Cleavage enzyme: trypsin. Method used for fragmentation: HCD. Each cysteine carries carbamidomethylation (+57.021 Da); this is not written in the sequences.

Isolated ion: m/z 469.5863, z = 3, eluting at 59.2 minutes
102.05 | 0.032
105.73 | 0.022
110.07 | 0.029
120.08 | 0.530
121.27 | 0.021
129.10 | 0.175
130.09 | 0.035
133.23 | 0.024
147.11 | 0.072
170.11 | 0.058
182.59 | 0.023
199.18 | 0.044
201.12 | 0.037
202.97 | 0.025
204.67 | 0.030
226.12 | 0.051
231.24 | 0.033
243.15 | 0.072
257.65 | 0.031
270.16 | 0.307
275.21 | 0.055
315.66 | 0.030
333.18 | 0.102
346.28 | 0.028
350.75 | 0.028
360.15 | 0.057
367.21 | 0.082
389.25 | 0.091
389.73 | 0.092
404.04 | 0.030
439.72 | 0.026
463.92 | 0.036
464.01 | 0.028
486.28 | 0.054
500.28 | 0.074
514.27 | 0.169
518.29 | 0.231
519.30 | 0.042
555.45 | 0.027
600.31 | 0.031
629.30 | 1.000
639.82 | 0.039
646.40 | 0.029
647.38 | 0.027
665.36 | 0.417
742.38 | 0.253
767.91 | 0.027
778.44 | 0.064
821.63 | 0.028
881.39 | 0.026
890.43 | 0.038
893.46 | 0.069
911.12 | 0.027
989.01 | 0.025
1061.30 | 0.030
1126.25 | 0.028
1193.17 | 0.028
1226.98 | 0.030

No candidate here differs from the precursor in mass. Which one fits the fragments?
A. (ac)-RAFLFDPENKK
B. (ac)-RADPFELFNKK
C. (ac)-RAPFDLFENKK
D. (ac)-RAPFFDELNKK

C, sequence (ac)-RAPFDLFENKK. The matched b and y ions number 5 for A, 7 for B, 14 for C and 8 for D.

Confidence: secure, 99%
Matched peaks: 147.11 y1 +K; 275.21 y2 +K; 389.25 y3 +N; 518.29 y4 +E; 665.36 y5 +F; 333.18 y5 2+; 778.44 y6 +L; 389.73 y6 2+; 893.46 y7 +D; 270.16 b2 +(ac)-RA; 367.21 b3 +P; 514.27 b4 +F; 629.30 b5 +D; 742.38 b6 +L; 129.10 y1-H2O; 130.09 y1-NH3; 500.28 y4-H2O; 486.28 a4; 243.15 internal NK; 360.15 internal PFD; 102.05 Imm-E; 120.08 Imm-F